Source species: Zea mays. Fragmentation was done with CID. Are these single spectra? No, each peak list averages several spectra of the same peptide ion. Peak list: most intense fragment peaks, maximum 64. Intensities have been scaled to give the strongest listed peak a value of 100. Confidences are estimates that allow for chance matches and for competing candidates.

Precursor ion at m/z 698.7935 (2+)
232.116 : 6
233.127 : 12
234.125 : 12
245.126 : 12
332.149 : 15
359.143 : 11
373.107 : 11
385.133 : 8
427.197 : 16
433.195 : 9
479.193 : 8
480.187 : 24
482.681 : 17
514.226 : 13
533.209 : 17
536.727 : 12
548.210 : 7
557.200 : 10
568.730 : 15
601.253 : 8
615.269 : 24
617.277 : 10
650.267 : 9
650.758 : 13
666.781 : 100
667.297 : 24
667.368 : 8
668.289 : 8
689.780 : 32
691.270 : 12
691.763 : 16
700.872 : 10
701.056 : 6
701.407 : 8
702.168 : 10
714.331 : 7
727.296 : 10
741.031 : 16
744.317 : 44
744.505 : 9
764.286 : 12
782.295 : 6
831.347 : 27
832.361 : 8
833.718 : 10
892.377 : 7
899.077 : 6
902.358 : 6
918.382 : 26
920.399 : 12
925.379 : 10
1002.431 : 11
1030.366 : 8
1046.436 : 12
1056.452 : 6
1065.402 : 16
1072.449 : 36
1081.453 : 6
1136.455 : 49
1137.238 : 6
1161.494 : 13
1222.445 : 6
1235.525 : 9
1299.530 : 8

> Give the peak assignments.
| m/z | ion |
|---|---|
| 427.20 | y3 |
| 514.23 | y4 |
| 615.27 | y5 |
| 744.32 | y6 |
| 831.35 | y7 |
| 918.38 | y8 |
| 1065.40 | y9 |
| 533.21 | y9^2+ |
| 1136.46 | y10 |
| 568.73 | y10^2+ |
| 1299.53 | y11 |
| 650.27 | y11^2+ |
| 332.15 | b3 |
| 479.19 | b4 |
| 782.30 | b7 |
| 1222.45 | b11 |
| 727.30 | y6-NH3 |
| 1072.45 | y10-CH4SO |
| 536.73 | y10-CH4SO^2+ |
| 1235.53 | y11-CH4SO |
| 548.21 | b5-H2O |
| 764.29 | b7-H2O |
| 233.13 | a2 |
| 666.78 | p-CH4SO^2+ |
| 689.78 | p-H2O^2+ |
| 650.76 | y11^2+ M+1 |
| 832.36 | y7 M+1 |

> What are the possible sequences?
{"PYAM[Oxidation]SSETSHDR": "firm"}

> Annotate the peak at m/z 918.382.
m/z 918.382 is y8: the last 8 residues (SSETSHDR), charge 1+.

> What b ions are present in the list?
b3, b4, b7 and b11.

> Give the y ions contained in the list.
y3, y4, y5, y6, y7, y8, y9, y10 and y11.